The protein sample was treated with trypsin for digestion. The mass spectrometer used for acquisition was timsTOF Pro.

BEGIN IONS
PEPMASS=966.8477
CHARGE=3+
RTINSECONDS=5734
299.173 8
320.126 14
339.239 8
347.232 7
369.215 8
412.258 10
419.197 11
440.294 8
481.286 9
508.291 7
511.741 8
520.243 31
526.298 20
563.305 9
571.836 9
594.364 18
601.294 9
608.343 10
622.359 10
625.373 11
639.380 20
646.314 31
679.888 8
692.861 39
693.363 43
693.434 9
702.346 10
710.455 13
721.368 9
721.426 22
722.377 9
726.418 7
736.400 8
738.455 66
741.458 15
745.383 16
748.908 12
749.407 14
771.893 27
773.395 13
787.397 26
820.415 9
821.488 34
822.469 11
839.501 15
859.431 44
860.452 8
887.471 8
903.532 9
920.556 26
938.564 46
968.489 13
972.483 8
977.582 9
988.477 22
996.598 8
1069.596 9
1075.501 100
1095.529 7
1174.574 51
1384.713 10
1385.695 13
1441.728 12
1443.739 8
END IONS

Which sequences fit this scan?
IGQLNLVTVGFDVTGPIVSENVDENIR
Confidence in the match: very strong
Other candidates: -

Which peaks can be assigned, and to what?
1075.501: y9 | 738.455: b7 | 1174.574: y10 | 938.564: b9 | 859.431: y7 | 693.363: y12++ isotope | 692.861: y12++ | 821.488: b8-H2O | 646.314: y5 | 771.893: y14++ | 920.556: b9-H2O | 721.426: b7-NH3 | 988.477: y8 | 526.298: b5 | 639.380: b6 | 745.383: y6 | 839.501: b8 | 320.126: int. GFD | 710.455: a7 | 1441.728: y13 | 822.469: b8-NH3 | 419.197: int. VGFD | 1384.713: y12 | 412.258: b4 | 622.359: b6-NH3 | 977.582: b10-H2O | 721.368: y13++ | 369.215: int. TGPI | 972.483: y18-NH3++ | 299.173: b3 | 508.291: b5-H2O